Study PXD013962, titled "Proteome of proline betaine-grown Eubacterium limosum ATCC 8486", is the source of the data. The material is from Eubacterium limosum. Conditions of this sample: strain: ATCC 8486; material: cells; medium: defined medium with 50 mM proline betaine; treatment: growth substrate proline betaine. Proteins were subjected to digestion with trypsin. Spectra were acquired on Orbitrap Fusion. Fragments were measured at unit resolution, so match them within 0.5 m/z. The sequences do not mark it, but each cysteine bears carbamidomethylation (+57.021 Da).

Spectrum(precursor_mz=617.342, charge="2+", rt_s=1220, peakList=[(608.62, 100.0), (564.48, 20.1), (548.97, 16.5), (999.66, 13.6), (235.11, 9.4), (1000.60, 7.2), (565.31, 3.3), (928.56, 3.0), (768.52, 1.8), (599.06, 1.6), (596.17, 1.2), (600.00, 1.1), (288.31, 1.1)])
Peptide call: HPACPVAVGVVK (very likely)
Mods: only the fixed ones | Chemical formula: C55H92N16O14S | Calculated monoisotopic mass: 1232.6700 Da | Intensity explained: 85% | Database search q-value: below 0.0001 | Neutral mass: 1232.669 Da
Peaks accounted for: 235.11 = b2; 288.31 = b3-H2O; 548.97 = y11^2; 608.62 = p-H2O^2; 768.52 = y8; 928.56 = y9; 999.66 = y10; 1000.60 = y10 isotope